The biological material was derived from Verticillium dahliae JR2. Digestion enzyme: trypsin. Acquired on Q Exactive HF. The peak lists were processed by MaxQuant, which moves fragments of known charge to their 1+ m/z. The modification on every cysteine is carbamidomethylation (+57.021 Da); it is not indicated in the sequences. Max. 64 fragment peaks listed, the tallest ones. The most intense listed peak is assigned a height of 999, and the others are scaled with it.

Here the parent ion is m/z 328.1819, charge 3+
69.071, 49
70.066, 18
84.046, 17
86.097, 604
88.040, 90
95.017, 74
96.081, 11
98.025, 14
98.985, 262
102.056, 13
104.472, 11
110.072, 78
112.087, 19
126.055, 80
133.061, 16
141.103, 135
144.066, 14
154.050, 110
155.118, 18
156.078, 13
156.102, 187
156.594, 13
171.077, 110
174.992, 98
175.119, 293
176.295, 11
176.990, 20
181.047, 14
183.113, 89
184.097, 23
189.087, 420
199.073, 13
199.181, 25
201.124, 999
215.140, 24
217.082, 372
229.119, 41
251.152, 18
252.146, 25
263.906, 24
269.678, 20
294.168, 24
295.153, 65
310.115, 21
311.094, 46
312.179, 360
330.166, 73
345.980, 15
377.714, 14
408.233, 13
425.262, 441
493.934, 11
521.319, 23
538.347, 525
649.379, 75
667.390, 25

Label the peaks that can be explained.
| m/z | ion |
|---|---|
| 201.124 | a2 |
| 86.097 | Imm-L/I |
| 538.347 | y4 |
| 425.262 | y3 |
| 189.087 | int. SE-CO |
| 217.082 | int. SE |
| 312.179 | y2 |
| 175.119 | y1 |
| 88.040 | a1 |
| 110.072 | Imm-H |
| 649.379 | y5-H2O |
| 330.166 | int. ISE |
| 295.153 | y2-NH3 |
| 229.119 | b2 |
| 252.146 | y6³⁺ |
| 667.390 | y5 |
| 294.168 | y2-H2O |
| 521.319 | y4-NH3 |
| 269.678 | y4²⁺ |
| 112.087 | Imm-R-NH3 |
| 251.152 | int. LH |
| 84.046 | Imm-E-H2O |
| 377.714 | y6²⁺ |
| 156.594 | y2²⁺ |
| 408.233 | y3-NH3 |
| 102.056 | Imm-E |
| 199.073 | int. SE-H2O |

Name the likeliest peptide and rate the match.
DISELLHR (prob. 0.99)